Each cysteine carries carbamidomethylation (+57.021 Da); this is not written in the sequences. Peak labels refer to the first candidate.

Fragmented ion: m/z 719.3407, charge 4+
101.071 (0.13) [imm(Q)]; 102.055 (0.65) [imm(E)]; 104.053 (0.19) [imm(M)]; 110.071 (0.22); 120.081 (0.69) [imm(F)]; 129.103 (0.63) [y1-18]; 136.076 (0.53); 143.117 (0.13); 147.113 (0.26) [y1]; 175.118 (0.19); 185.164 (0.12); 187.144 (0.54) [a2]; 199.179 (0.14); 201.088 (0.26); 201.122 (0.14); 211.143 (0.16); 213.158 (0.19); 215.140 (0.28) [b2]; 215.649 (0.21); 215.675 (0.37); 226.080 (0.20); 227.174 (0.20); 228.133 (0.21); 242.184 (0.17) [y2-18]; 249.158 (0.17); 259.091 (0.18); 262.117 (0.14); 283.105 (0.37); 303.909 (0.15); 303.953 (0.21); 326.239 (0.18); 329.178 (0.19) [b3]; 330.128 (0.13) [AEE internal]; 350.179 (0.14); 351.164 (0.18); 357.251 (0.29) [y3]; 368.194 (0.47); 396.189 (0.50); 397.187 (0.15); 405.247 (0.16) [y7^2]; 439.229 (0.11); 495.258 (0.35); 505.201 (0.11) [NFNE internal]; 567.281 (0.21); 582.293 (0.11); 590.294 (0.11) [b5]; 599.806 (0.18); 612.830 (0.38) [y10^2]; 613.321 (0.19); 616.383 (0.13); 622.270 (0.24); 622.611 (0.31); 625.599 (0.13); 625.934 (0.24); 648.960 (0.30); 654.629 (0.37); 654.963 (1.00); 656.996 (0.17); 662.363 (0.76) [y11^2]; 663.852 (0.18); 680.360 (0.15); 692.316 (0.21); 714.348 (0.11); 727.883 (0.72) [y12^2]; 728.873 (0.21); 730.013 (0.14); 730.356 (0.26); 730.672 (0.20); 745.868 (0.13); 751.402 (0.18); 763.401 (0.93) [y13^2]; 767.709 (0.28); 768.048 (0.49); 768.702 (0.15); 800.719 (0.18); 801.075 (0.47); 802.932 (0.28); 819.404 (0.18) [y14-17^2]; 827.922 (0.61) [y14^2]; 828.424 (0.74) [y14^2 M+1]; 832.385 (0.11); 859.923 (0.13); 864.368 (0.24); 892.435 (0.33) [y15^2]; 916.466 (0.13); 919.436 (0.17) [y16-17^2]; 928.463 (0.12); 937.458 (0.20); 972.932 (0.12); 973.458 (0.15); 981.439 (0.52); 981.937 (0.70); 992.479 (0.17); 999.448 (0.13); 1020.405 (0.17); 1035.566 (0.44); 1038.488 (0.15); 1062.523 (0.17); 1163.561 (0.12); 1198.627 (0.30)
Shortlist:
1. TLNFNEEGDAEEAMVDNWRPAQPLK, 0.99
Mods: none
Monoisotopic mass: 2873.3290 Da
Explained intensity: 34%
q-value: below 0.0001
Species: Mus musculus
Neutral mass: 2873.334 Da
Residues the ladder does not order: T1-L2, F4-N5, E6-A10, D16-W18, R19-Q22, P23-L24

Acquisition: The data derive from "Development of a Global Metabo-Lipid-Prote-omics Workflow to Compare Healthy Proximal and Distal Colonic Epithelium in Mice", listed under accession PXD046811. In terms of species, the sample is from Mus musculus. Proximal and distal colonic epithelium of healthy wild-type mice were compared using a combined metabolomics, lipidomics and proteomics workflow. Each colon region was sampled from four mice in three biopsies each. The proteomics data are label-free. Experimental condition: genotype: wild type; health: healthy. The proteins had been digested by trypsin. Fragmentation: HCD; instrument: Q Exactive HF-X.